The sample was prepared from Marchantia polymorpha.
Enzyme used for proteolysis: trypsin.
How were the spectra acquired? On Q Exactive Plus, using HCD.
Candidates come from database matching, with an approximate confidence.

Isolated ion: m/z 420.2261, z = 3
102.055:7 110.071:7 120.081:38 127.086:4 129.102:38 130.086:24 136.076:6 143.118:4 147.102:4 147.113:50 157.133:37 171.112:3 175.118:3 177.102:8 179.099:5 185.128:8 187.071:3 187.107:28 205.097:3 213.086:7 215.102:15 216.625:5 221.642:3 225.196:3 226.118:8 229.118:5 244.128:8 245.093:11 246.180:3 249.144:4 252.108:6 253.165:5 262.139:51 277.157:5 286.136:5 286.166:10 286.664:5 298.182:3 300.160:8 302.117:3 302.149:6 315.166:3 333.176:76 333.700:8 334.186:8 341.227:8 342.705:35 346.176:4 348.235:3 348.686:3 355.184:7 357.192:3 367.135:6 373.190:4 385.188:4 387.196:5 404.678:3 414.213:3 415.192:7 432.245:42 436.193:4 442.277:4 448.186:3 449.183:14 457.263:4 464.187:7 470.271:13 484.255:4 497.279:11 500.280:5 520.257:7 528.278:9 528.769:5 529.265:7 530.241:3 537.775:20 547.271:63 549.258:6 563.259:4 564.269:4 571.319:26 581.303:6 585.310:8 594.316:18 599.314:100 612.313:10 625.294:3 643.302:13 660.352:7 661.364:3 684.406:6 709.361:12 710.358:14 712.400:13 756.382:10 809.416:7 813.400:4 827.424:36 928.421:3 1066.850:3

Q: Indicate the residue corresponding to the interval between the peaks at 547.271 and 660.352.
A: Here the gap is 113.081, a match for leucine or isoleucine (L/I) with its residue mass of 113.084.

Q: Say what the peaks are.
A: 102.055 immonium E; 129.102 y1-H2O; 130.086 y1-NH3; 143.118 int. VA-CO; 147.113 y1; 157.133 a2; 171.112 int. VA; 185.128 b2; 187.071 int. AD; 187.107 int. DV-CO; 215.102 int. DV; 216.625 y4++; 229.118 int. LD; 244.128 y2-H2O; 262.139 y2; 300.160 b5++; 315.166 y3-H2O; 333.176 y3; 341.227 b3; 414.213 b7++; 415.192 int. REE; 432.245 y4; 442.277 a4; 470.271 b4; 528.278 int. LREE; 528.769 y9-H2O++; 529.265 y5-H2O; 530.241 y5-NH3; 537.775 y9++; 547.271 y5; 571.319 a5; 581.303 b5-H2O; 585.310 y10-H2O++; 594.316 y10++; 599.314 b5; 660.352 y6; 684.406 a6; 712.400 b6; 809.416 b7-H2O; 827.424 b7

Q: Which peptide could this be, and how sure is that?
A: ALREELDVADK (almost certain)
Looks chimeric with: FGPM(ox)VPDGGHVK/3 at m/z 419.54, with 205.097 b2; 246.180 y2; 302.149 b3; 449.183 b4; 497.279 y5; 709.361 y7